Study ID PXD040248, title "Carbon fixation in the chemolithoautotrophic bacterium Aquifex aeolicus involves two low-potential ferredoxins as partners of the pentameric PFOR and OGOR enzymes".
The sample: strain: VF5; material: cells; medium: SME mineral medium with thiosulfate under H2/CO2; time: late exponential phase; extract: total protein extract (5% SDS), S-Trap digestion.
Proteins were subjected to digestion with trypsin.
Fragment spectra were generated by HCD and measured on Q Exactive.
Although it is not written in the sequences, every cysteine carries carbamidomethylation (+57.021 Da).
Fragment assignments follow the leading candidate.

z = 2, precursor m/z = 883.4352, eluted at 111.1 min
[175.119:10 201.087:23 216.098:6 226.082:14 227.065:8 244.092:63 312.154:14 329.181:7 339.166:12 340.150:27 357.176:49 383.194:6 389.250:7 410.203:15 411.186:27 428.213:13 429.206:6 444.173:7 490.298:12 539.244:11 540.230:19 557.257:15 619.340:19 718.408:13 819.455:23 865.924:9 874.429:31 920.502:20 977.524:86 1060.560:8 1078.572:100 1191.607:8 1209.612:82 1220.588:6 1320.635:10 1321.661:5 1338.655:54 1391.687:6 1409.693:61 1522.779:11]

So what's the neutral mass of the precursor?
Using (m/z − 1.00728) × 2, the mass is 1764.856 Da.

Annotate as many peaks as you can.
- y1, 175.119
- y3, 389.250
- y4, 490.298
- y5, 619.340
- y6, 718.408
- y7, 819.455
- y8, 920.502
- y9, 977.524
- y10, 1078.572
- y11, 1209.612
- y12, 1338.655
- y13, 1409.693
- y14, 1522.779
- b2, 244.092
- b3, 357.176
- b4, 428.213
- b5, 557.257
- y10-H2O, 1060.560
- y11-H2O, 1191.607
- y12-H2O, 1320.635
- y13-H2O, 1391.687
- b2-H2O, 226.082
- b2-NH3, 227.065
- b3-H2O, 339.166
- b3-NH3, 340.150
- b4-H2O, 410.203
- b4-NH3, 411.186
- b5-H2O, 539.244
- b5-NH3, 540.230
- a2, 216.098
- a3, 329.181
- precursor-H2O^2+, 874.429
- int AE, 201.087

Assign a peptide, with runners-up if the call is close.
QDIAEMTGTTVETTIR
Estimated confidence: 99%
Runners-up: none close

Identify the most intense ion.
m/z 1078.572 represents y10, namely the last 10 residues (TGTTVETTIR), charge 1+.